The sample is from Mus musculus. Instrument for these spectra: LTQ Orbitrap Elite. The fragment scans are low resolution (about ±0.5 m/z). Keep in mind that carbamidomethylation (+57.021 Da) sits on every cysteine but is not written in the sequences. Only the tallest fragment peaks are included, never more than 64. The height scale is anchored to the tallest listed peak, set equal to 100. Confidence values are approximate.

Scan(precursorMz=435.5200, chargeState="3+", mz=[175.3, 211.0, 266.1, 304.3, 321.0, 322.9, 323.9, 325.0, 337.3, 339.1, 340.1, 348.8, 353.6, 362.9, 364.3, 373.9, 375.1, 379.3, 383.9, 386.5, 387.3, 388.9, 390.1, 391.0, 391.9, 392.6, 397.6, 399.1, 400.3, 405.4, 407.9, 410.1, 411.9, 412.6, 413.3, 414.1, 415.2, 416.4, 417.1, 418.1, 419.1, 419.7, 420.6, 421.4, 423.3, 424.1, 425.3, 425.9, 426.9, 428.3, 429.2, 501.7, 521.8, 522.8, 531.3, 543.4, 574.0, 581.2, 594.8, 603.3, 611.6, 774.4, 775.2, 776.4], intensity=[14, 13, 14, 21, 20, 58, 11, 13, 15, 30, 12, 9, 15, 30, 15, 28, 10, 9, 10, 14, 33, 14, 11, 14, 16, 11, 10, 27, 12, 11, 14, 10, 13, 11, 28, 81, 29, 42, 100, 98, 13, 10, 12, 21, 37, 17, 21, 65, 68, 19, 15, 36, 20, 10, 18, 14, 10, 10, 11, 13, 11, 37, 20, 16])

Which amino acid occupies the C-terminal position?
Arginine, i.e. R.

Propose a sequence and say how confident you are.
VKVVT[Phospho]S[Phospho]IY[Phospho]R [98%]

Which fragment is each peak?
y1 = 175.3, y3 = 531.3, y8^2 = 603.3, b5^2 = 304.3, b6 = 774.4, b6-98^2 = 339.1, b6 M+1 = 775.2

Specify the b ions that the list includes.
b5 and b6.